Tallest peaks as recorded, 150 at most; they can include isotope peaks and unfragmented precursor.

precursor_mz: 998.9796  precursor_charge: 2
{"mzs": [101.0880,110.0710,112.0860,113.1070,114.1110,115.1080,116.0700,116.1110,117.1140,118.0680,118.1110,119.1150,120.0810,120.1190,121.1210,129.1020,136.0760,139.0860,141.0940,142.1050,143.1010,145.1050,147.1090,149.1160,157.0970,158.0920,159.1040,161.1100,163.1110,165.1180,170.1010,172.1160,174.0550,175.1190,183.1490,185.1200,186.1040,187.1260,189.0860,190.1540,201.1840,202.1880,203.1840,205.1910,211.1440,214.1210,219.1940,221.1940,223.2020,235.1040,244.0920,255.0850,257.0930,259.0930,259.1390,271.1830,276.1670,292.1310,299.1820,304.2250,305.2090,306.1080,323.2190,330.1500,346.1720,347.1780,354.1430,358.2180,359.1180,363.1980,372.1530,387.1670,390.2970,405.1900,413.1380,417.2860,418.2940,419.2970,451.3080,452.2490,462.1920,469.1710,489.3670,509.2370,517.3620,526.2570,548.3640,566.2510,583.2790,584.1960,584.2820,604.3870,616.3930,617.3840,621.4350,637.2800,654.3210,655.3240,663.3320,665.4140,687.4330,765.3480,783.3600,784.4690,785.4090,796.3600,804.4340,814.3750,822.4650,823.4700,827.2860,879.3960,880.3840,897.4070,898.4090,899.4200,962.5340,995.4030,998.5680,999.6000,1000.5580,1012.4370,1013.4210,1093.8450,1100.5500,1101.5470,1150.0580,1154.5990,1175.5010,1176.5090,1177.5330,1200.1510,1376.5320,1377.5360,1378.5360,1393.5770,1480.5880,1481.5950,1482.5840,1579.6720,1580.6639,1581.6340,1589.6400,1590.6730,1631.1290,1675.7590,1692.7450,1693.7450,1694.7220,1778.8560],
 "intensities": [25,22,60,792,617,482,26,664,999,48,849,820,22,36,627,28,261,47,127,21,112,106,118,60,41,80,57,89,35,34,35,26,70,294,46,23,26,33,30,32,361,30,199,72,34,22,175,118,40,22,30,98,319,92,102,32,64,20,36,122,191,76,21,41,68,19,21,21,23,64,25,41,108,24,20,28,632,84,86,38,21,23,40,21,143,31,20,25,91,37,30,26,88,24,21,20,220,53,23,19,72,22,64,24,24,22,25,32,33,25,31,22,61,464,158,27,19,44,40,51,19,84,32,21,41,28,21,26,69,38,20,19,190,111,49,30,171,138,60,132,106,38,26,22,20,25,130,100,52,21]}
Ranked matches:
  (itraq8)-LVSW(diox)YDNEAGYSTR | 0.90
Modifications: an iTRAQ 8-plex tag on the N-terminus and dioxidation on W4 | Formula: C81[13C]7H129N22[15N]O30 | Precursor mass error: -1.7 ppm | Backbone bonds with an ion: 13 of 13 | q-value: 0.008 | Source protein: Glyceraldehyde-3-phosphate dehydrogenase (GapC4, Q2TSX2) | Order not fixed by the main ion series: none
Annotation: 117.11 = reporter; 118.11 = reporter; 119.12 = reporter; 113.11 = reporter; 116.11 = reporter; 418.29 = b1; 121.12 = reporter; 114.11 = reporter; 115.11 = reporter; 897.41 = y8; 175.12 = y1; 136.08 = immonium Y; 654.32 = y6; 1376.53 = y11-NH3; 1480.59 = y12; 898.41 = y8+i; 517.36 = b2; 1481.60 = y12+i; 1579.67 = y13; 1377.54 = y11-NH3+i; 390.30 = a1; 1580.66 = y13+i; 259.14 = y2-NH3; 583.28 = y5; 419.30 = b1+i; 1012.44 = y9; 158.09 = y1-NH3; 306.11 = int. SW(diox); 1175.50 = y10; 346.17 = y3-NH3; 276.17 = y2; 783.36 = y7; 363.20 = y3; 880.38 = y8-NH3; 112.09 = immonium R-NH3; 655.32 = y6+i; 1378.54 = y11-NH3+2i; 995.40 = y9-NH3; 1100.55 = b6; 489.37 = a2; 1176.51 = y10+i; 584.20 = int. SW(diox)YD; 120.12 = reporter; 822.47 = b4; 526.26 = y4; 189.09 = int. ST; 244.09 = int. NE; 1393.58 = y11; 584.28 = y5+i; 1101.55 = b6+i; 899.42 = y8+2i; 604.39 = b3; 823.47 = b4+i; 566.25 = y5-NH3; 372.15 = int. NEAG; 469.17 = int. SW(diox)Y; 359.12 = int. DNE; 879.40 = y8-H2O; 765.35 = y7-H2O; 509.24 = y4-NH3; 292.13 = int. AGY; 347.18 = y3-NH3+i

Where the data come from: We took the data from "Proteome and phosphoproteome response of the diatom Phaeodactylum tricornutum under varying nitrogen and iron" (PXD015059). This sample is of Phaeodactylum tricornutum origin. The diatom Phaeodactylum tricornutum was grown under varying iron levels over a diel cycle, or under short-term nitrogen changes with different nitrogen sources. The proteome and phosphoproteome were profiled with iTRAQ labelling to find phosphorylation changes tied to nutrient status. Cleaved with trypsin. For these measurements the instrument was LTQ Orbitrap Velos.